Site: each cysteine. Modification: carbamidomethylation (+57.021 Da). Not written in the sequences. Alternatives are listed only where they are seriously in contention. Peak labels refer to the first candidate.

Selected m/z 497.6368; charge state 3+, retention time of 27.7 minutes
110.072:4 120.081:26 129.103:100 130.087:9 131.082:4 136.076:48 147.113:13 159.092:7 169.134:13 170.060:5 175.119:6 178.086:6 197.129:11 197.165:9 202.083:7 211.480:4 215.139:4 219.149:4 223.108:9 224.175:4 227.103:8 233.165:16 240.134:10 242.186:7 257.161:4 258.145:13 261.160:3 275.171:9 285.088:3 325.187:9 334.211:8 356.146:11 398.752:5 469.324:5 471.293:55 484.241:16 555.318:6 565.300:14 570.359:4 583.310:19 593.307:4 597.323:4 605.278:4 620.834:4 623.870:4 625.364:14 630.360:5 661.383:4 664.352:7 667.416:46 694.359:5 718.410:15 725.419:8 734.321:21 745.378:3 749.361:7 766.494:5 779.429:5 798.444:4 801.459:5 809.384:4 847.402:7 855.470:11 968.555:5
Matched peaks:
147.113 → y1 +K
275.171 → y2 +Q
471.293 → y4 +PV
570.359 → y5 +V
667.416 → y6 +P
334.211 → y6²⁺
625.364 → y11²⁺
242.186 → b2 +KI
597.323 → b5 +PEE
725.419 → b6 +K
129.103 → y1-H2O
130.087 → y1-NH3
257.161 → y2-H2O
258.145 → y2-NH3
224.175 → b2-H2O
325.187 → int(PVQ)
356.146 → int(PEE)
484.241 → int(PEEK)
583.310 → int(PEEKV)
First choice: KIPEEKVPVPVQK (99%)
Modifications: none; Formula: C69H119N17O19; Mass error: +1.2 ppm; Share of listed intensity explained: 49%; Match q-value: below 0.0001; Species: Mus musculus; Observed mass: 1489.889 Da

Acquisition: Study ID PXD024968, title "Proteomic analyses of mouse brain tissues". The sample derives from Mus musculus. Peptides were produced with trypsin as the protease. Instrument: Q Exactive HF; fragmentation: HCD.